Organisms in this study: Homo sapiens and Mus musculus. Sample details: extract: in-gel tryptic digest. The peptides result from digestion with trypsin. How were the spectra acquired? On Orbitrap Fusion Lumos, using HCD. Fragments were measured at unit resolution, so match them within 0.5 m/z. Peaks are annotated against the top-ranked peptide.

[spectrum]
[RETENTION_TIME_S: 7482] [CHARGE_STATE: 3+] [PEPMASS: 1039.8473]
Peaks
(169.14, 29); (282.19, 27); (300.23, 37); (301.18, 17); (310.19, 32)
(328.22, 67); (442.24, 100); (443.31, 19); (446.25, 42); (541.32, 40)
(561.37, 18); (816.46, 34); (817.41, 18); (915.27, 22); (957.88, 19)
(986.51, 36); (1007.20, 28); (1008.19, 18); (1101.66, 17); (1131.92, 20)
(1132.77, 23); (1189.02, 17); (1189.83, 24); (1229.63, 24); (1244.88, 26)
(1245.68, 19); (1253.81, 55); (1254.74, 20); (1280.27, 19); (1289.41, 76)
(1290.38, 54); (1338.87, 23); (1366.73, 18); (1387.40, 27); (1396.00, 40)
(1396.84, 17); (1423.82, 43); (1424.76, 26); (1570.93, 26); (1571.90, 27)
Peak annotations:
- a2, 300.23
- b2-H2O, 310.19
- b2, 328.22
- b3, 442.24
- b3 iso1, 443.31
- y4, 446.25
- b4, 541.32
- y5, 561.37
- y8, 816.46
- y8 iso1, 817.41
- y18 2+, 957.88
- y10, 986.51
- y19 2+, 1007.20
- y11, 1101.66
- y21 2+, 1131.92
- y22 2+, 1189.02
- y12, 1229.63
- y23 2+, 1253.81
- y24-H2O 2+, 1280.27
- y24 2+, 1289.41
- y25 2+, 1338.87
- y13, 1366.73
- y26 2+, 1396.00
- y14, 1423.82
- y14 iso1, 1424.76
- y15, 1570.93
- y15 iso1, 1571.90
Sequence: [+42.0106]-VWNVAENSYVETLFGHQDAVAALDALSR
Probability: 85%
PTMs: acetylation on the N-terminus
Elemental formula: C139H209N37O45
Mass error: -0.1 ppm
Matched intensity: 74%
Bond coverage: 17 of 27
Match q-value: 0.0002
Neutral mass: 3116.520 Da